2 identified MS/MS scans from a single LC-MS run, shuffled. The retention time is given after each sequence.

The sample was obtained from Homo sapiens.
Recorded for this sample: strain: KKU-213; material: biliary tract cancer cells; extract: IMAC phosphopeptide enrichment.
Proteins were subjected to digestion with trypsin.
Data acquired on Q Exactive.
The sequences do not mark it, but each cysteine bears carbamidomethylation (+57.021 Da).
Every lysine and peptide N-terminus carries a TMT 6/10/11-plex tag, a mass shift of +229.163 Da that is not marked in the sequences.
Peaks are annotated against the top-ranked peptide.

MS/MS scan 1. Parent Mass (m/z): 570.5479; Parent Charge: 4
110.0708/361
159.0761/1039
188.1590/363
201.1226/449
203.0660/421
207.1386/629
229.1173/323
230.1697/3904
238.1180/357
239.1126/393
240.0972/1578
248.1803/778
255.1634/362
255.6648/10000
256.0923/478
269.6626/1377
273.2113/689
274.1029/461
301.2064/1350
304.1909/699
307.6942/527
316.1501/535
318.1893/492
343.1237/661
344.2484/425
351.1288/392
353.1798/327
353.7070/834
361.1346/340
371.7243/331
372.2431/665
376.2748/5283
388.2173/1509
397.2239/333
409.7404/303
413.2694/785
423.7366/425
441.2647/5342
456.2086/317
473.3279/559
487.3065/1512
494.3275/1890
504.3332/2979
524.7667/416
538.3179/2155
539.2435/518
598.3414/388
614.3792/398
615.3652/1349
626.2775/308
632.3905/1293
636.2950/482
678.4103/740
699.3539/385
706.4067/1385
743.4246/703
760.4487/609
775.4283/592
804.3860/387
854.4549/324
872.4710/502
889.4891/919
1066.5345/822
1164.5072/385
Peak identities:
m/z 376.2748: y1+ +K
m/z 504.3332: y2+ +Q
m/z 632.3905: y3+ +Q
m/z 760.4487: y4+ +Q
m/z 889.4891: y5+ +E
m/z 301.2064: b1+ +A
m/z 372.2431: b2+ +A
m/z 539.2435: b3+ +S(+79.97)
m/z 636.2950: b4+ +P
m/z 804.3860: b6+ +PA
m/z 1164.5072: b10+
m/z 487.3065: y2-NH3+
m/z 614.3792: y3-H2O+
m/z 615.3652: y3-NH3+
m/z 743.4246: y4-NH3+
m/z 872.4710: y5-NH3+
m/z 441.2647: b3-H3PO4+
m/z 538.3179: b4-H3PO4+
m/z 706.4067: b6-H3PO4+
m/z 1066.5345: b10-H3PO4+
m/z 273.2113: a1+
m/z 344.2484: a2+
m/z 159.0761: int. AS
m/z 201.1226: int. DL-CO
m/z 203.0660: int. SD
m/z 229.1173: int. DL
m/z 256.0923: int. ASD-H2O
m/z 274.1029: int. ASD
m/z 316.1501: int. SDL
m/z 353.1798: int. PPAS
m/z 361.1346: int. SASD
m/z 230.1697: intact tag
Top candidate: AAS(+79.97)PPASASDLIEQQQK - 0.99
Elution time: 64.4 minutes

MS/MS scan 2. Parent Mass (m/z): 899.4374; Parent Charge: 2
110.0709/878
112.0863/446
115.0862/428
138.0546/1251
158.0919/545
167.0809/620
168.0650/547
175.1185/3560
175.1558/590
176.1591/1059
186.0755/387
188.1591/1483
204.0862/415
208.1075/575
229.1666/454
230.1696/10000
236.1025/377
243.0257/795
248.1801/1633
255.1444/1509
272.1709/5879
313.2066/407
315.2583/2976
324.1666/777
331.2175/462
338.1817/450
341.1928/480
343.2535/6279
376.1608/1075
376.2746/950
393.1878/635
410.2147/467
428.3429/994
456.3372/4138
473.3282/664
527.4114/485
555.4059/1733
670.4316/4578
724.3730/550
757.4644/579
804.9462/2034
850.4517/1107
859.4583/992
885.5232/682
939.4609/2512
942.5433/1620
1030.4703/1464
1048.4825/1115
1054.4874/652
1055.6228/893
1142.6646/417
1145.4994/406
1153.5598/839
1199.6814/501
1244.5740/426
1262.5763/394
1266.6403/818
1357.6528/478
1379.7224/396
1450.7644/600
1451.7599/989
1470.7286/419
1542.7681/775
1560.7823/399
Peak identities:
m/z 175.1185: y1+ +R
m/z 272.1709: y2+ +P
m/z 343.2535: b1+ +L
m/z 456.3372: b2+ +L
m/z 555.4059: b3+ +V
m/z 670.4316: b4+ +D
m/z 757.4644: b5+ +S
m/z 885.5232: b6+ +Q
m/z 942.5433: b7+ +G
m/z 1055.6228: b8+ +L
m/z 1142.6646: b9+ +S
m/z 1199.6814: b10+ +G
m/z 158.0919: y1-NH3+
m/z 255.1444: y2-NH3+
m/z 341.1928: y3-H3PO4+
m/z 1030.4703: y10-H3PO4+
m/z 1145.4994: y11-H3PO4+
m/z 1244.5740: y12-H3PO4+
m/z 1357.6528: y13-H3PO4+
m/z 315.2583: a1+
m/z 428.3429: a2+
m/z 527.4114: a3+
m/z 850.4517: parent-H3PO4++
m/z 112.0863: immonium R-NH3
m/z 230.1696: intact tag
Top candidate: LLVDSQGLSGCS(+79.97)PR - 0.90
Elution time: 68.9 minutes